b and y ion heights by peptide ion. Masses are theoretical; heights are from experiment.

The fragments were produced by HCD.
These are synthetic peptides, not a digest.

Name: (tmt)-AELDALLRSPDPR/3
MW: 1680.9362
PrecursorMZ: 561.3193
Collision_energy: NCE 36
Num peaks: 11
175.119 19 y1
272.172 100 y2
301.207 2 b1
430.250 3 b2
543.334 1 b3
556.337 4 b8²⁺
599.853 1 b9²⁺
658.361 8 b4
705.893 39 b11²⁺
729.398 3 b5
842.482 3 b6

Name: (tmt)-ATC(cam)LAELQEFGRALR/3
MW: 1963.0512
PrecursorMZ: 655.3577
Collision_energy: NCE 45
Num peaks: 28
175.119 90 y1
258.174 1 y4²⁺
286.685 3 y5²⁺
288.203 9 y2
301.207 33 b1
359.240 19 y3
360.219 10 y6²⁺
402.255 35 b2
424.741 1 y7²⁺
488.770 2 y8²⁺
515.341 2 y4
545.312 6 y9²⁺
562.286 100 b3
572.363 3 y5
645.352 2 y11²⁺
675.370 58 b4
719.431 10 y6
746.407 43 b5
803.416 6 b12²⁺
848.474 11 y7
875.449 33 b6
976.532 3 y8
988.534 4 b7
1089.616 3 y9
1116.592 3 b8
1218.659 1 y10
1449.724 1 b11
1605.826 2 b12

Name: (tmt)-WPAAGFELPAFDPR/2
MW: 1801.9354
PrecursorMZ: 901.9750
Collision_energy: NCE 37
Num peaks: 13
175.119 13 y1
272.172 100 y2
416.250 18 b1
584.339 3 b3
655.377 3 b4
702.357 1 y6
712.398 2 b5
815.441 1 y7
859.466 2 b6
988.509 7 b7
1101.593 4 b8
1387.700 3 y13
1531.778 3 b12

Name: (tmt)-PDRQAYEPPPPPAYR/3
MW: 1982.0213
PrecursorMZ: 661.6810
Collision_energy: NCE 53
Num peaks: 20
175.119 100 y1
253.640 4 y4²⁺
299.679 40 b3²⁺
302.166 9 y5²⁺
338.182 15 y2
350.692 6 y6²⁺
363.708 19 b4²⁺
399.227 34 b5²⁺
409.219 6 y3
442.250 68 b2
480.759 40 b6²⁺
506.272 36 y4
545.280 60 b7²⁺
593.806 30 b8²⁺
598.351 30 b3
603.325 53 y5
642.333 6 b9²⁺
700.378 39 y6
797.430 19 y7
894.483 8 y8

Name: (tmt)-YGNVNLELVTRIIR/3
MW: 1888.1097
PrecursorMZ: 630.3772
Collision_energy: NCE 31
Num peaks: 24
175.119 82 y1
279.198 2 y4²⁺
288.203 4 y2
329.722 3 y5²⁺
379.256 4 y6²⁺
393.234 8 b1
401.287 9 y3
435.798 83 y7²⁺
500.319 3 y8²⁺
556.861 4 y9²⁺
564.298 33 b3
613.883 4 y10²⁺
658.436 5 y5
663.366 30 b4
720.438 5 y12²⁺
744.922 19 b11²⁺
748.949 29 y13²⁺
777.409 52 b5
801.464 37 b12²⁺
858.006 100 b13²⁺
870.588 7 y7
890.493 13 b6
999.631 3 y8
1019.536 51 b7

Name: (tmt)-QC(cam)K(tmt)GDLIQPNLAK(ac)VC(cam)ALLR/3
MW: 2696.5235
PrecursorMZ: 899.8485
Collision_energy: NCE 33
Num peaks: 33
175.119 6 y1
288.203 1 y2
358.229 2 b1
401.287 2 y3
438.262 1 b3²⁺
472.324 3 y4
524.286 57 b5²⁺
580.829 24 b6²⁺
632.355 7 y5
637.371 42 b7²⁺
648.876 17 y11²⁺
701.400 100 b8²⁺
731.423 7 y6
749.926 2 b9²⁺
806.948 11 b10²⁺
863.490 8 b11²⁺
875.517 1 b3
901.529 10 y7
972.566 13 y8
984.061 5 b13²⁺
1033.595 2 b14²⁺
1085.650 4 y9
1113.611 1 b15²⁺
1149.129 1 b16²⁺
1160.650 4 b6
1170.658 2 y18²⁺
1199.693 4 y10
1273.734 7 b7
1296.746 40 y11
1401.792 7 b8
1424.804 7 y12
1537.888 1 y13
1650.972 3 y14

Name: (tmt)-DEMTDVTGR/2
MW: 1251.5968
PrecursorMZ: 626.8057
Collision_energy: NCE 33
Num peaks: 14
175.119 26 y1
333.188 4 y3
345.197 17 b1
432.257 77 y4
474.240 18 b2
605.280 15 b3
648.331 5 y6
706.328 4 b4
779.372 10 y7
821.355 100 b5
908.414 23 y8
920.423 18 b6
1021.471 9 b7
1078.492 5 b8

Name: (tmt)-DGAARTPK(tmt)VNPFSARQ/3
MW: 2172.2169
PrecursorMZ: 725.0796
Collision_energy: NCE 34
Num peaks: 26
147.076 69 y1
303.178 8 y2
345.197 100 b1
350.701 33 b5²⁺
374.215 8 y3
401.224 11 b6²⁺
402.219 11 b2
461.247 11 y4
473.256 19 b3
544.293 11 b4
628.380 31 b8²⁺
677.914 11 b9²⁺
686.899 33 y10²⁺
700.394 11 b5
734.935 33 b10²⁺
737.422 17 y11²⁺
783.462 8 b11²⁺
850.992 19 y13²⁺
856.996 11 b12²⁺
886.510 11 y14²⁺
900.512 14 b13²⁺
915.021 56 y15²⁺
918.479 11 y8
936.031 19 b14²⁺
1372.790 14 y10
1473.838 8 y11

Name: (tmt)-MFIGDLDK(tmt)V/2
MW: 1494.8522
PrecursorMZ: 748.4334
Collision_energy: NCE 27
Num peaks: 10
361.211 33 b1
475.344 100 y2
508.279 33 b2
621.363 33 b3
689.894 33 b8²⁺
703.455 50 y4
793.412 67 b5
875.504 33 y6
1021.523 50 b7
1135.656 17 y8

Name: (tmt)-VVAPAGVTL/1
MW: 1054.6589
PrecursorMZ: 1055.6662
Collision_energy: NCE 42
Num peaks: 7
233.150 4 y2
329.239 100 b1
428.307 62 b2
499.344 24 b3
596.397 2 b4
667.434 3 b5
724.456 3 b6

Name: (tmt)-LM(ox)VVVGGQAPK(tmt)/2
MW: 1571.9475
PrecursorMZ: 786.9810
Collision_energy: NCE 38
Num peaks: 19
343.254 32 b1
376.276 14 y1
473.328 100 y2
490.290 14 b2
544.366 20 y3
589.358 11 b3
672.424 3 y4
688.427 14 b4
729.446 10 y5
786.467 38 y6
787.495 43 b5
844.516 3 b6
885.536 20 y7
901.538 1 b7
984.604 11 y8
1029.596 5 b8
1083.672 5 y9
1100.634 3 b9
1230.708 1 y10